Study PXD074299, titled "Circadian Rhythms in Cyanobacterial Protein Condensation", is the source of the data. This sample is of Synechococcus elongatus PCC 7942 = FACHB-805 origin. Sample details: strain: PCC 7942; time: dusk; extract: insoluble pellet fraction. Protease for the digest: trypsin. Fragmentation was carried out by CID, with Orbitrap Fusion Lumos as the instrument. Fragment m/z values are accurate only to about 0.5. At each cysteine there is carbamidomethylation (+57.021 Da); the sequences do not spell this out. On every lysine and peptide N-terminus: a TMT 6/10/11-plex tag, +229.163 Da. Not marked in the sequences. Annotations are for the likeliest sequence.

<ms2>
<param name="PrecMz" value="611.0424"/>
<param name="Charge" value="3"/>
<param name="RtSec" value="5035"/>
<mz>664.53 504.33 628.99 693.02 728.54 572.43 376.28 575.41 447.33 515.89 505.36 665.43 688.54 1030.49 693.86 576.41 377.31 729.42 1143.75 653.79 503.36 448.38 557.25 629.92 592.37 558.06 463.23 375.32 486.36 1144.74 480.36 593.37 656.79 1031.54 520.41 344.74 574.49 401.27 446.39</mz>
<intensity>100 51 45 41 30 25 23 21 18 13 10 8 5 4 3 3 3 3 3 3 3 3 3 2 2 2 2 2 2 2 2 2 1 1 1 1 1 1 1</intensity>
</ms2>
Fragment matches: 376.28 -> y1, 447.33 -> y2, 504.33 -> y3, 575.41 -> y4, 1030.49 -> b8, 515.89 -> b8^2+, 1143.75 -> b9, 572.43 -> b9^2+, 628.99 -> b10^2+, 664.53 -> b11^2+, 693.02 -> b12^2+, 728.54 -> b13^2+, 377.31 -> y1 M+1, 448.38 -> y2 M+1, 505.36 -> y3 M+1, 576.41 -> y4 M+1, 1031.54 -> b8 M+1, 1144.74 -> b9 M+1
Top candidate: LIALDM[Oxidation]GALIAGAK, 90%
Elemental formula: C77[13C]8H149N17[15N]2O22S
Calculated mass: 1830.1054 Da
Error: -0.0 ppm
Observed mass: 1830.105 Da
Residues whose order the peaks leave open: L1-A8